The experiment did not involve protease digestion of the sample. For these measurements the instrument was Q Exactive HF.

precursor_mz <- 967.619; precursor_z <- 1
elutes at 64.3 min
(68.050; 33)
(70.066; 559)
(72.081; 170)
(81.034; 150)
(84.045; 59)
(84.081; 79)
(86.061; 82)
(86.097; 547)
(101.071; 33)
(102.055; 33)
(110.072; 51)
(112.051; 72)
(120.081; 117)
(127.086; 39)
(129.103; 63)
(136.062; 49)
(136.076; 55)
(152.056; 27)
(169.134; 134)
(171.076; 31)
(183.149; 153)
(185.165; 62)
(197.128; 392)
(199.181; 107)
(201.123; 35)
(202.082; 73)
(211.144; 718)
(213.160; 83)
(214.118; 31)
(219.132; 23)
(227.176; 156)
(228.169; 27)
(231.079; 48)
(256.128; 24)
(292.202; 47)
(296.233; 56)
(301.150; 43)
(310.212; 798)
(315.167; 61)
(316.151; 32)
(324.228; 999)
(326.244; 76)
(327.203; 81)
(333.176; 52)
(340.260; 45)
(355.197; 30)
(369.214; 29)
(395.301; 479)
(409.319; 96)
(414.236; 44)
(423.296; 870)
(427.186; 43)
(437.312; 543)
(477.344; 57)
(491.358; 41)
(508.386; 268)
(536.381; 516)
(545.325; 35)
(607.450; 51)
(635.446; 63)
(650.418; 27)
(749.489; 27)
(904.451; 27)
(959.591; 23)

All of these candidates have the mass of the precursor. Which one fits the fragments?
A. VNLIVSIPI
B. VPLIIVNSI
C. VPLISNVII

B, peptide VPLIIVNSI. Matched b and y ion counts: 2 for A, 9 for B and 4 for C.

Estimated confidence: 0.98
Fragment annotation: 70.066 = P immonium, 72.081 = V immonium, 86.097 = L/I immonium, 169.134 = a2, 183.149 = PL-CO internal, 185.165 = IV-CO internal, 197.128 = b2, 199.181 = LI-CO internal, 201.123 = y2-H2O, 202.082 = NS internal, 211.144 = PL internal, 213.160 = IV internal, 214.118 = VN internal, 219.132 = y2, 227.176 = LI internal, 301.150 = VNS internal, 310.212 = b3, 315.167 = y3-H2O, 324.228 = PLI internal, 326.244 = IIV internal, 327.203 = IVN internal, 333.176 = y3, 340.260 = LII internal, 395.301 = a4, 414.236 = y4-H2O, 423.296 = b4, 437.312 = PLII internal, 508.386 = a5, 536.381 = b5, 545.325 = y5, 607.450 = a6, 635.446 = b6, 650.418 = PLIIVN internal, 749.489 = b7